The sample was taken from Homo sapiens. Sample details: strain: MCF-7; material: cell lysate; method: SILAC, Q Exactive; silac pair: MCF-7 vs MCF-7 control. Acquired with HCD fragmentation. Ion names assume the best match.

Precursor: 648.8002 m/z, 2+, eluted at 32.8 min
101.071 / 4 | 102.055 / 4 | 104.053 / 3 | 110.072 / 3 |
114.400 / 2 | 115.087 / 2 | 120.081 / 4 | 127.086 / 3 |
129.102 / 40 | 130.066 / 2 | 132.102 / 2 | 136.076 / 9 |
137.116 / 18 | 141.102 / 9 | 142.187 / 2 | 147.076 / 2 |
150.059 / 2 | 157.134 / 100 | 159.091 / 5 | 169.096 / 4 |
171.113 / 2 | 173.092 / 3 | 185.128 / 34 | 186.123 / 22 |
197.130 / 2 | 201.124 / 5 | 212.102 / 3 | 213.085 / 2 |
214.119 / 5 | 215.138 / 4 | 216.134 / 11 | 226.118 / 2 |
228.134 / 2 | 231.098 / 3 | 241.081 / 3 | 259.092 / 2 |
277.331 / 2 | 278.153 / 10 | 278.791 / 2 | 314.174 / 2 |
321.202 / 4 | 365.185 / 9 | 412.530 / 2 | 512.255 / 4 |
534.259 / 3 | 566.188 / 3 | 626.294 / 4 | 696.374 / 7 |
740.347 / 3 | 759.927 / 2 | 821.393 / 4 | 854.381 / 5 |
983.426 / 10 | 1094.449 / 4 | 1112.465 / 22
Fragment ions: 102.06: Imm-E, 104.05: Imm-M, 120.08: Imm-F, 150.06: y(1), 157.13: a(2), 185.13: b(2), 216.13: internal SK, 231.10: internal EE-CO, 241.08: internal EE-H2O, 259.09: internal EE, 278.15: y(2), 314.17: b(3), 365.19: y(3), 512.26: y(4), 626.29: y(5), 740.35: y(6), 854.38: y(7), 983.43: y(8), 1094.45: y(9)-H2O, 1112.47: y(9)
Proposed sequence: ALEENNNFSKM - low, 50%; else AIEENNNFSKM - low, 50%
Observed mass: 1295.586 Da